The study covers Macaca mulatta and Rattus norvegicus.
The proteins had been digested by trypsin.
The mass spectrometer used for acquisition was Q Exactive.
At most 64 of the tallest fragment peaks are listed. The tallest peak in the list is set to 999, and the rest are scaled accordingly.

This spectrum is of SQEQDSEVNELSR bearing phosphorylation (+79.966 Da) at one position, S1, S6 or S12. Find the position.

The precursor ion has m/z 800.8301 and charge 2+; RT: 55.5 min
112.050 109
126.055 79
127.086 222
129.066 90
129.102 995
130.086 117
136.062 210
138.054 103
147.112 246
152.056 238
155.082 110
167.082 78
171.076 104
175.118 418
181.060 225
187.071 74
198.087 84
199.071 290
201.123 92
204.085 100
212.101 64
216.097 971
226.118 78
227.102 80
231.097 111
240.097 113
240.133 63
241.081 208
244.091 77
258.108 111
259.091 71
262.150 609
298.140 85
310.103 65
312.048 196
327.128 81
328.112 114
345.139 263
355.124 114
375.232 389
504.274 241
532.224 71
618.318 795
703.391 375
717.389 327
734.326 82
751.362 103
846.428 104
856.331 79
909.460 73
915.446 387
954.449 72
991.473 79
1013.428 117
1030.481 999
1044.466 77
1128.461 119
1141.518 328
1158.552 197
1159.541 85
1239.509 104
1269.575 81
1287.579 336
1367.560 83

The ions b2 at 216.097, b3 at 345.139 and y8 at 1013.428 fit S6 and not S1. The modification must be on S6, not on S12, to fit y2 at 262.150, y3 at 375.232 and y5 at 618.318. The location is S6: SQEQDS[+79.9663]EVNELSR.

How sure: firm, 99%
Assigned peaks:
y1	175.118
b2-H2O	198.087
b2-NH3	199.071
internal LS	201.123
b2	216.097
internal QE-H2O	240.097
internal QD	244.091
internal QE	258.108
y2	262.150
b3-H2O	327.128
b3-NH3	328.112
b3	345.139
y3	375.232
y4	504.274
y5	618.318
y6	717.389
y7	846.428
y8-H3PO4	915.446
y8	1013.428
y9-H3PO4	1030.481
y9	1128.461
y11-H3PO4	1287.579